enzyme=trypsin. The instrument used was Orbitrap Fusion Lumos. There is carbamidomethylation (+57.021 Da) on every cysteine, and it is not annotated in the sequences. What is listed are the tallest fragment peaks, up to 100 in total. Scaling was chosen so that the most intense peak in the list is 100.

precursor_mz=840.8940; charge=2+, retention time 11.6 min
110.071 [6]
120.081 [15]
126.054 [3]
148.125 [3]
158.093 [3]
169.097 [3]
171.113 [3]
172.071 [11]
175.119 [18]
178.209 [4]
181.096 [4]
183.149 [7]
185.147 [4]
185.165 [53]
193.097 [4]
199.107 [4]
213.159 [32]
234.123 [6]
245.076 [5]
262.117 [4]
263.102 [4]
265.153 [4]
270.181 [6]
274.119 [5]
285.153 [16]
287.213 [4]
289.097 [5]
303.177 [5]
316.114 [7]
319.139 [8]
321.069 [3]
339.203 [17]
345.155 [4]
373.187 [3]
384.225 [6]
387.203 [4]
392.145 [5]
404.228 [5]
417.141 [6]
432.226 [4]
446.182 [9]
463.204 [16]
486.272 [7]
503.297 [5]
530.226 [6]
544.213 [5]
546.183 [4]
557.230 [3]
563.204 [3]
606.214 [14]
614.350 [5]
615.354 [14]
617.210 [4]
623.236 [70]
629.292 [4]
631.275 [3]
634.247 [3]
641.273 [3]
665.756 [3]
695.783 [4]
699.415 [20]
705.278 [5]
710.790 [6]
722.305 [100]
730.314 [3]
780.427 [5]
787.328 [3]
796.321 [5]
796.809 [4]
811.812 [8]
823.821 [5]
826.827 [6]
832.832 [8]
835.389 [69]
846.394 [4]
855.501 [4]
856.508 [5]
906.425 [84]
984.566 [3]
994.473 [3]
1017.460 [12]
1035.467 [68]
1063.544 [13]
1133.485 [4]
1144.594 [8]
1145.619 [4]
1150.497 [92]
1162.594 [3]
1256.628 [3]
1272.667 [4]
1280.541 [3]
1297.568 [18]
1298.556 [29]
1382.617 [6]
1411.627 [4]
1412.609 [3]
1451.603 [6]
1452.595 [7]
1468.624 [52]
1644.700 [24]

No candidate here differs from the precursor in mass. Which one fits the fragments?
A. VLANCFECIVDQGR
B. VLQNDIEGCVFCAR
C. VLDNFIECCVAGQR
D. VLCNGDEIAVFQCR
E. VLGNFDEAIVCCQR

VLGNFDEAIVCCQR (E).

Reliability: 0.99
Fragment annotation:
120.081	immonium F
158.093	y1-NH3
171.113	internal-LG
172.071	internal-GN
175.119	y1
185.165	a2
213.159	b2
234.123	internal-NF-CO
245.076	internal-DE
262.117	internal-NF
263.102	internal-FD
270.181	b3
285.153	internal-LGN
289.097	internal-CQ
303.177	y2
316.114	internal-DEA
319.139	internal-GNF
321.069	internal-CC
373.187	internal-IVC
384.225	b4
392.145	internal-FDE
432.226	internal-LGNF
446.182	y3-NH3
463.204	y3
606.214	y4-NH3
623.236	y4
629.292	b6-NH3
705.278	y5-NH3
722.305	y5
835.389	y6
846.394	b8
906.425	y7
1017.460	y8-H2O
1035.467	y8
1150.497	y9
1280.541	y10-NH3
1297.568	y10
1451.603	y12-NH3
1452.595	y12-NH3 isotope
1468.624	y12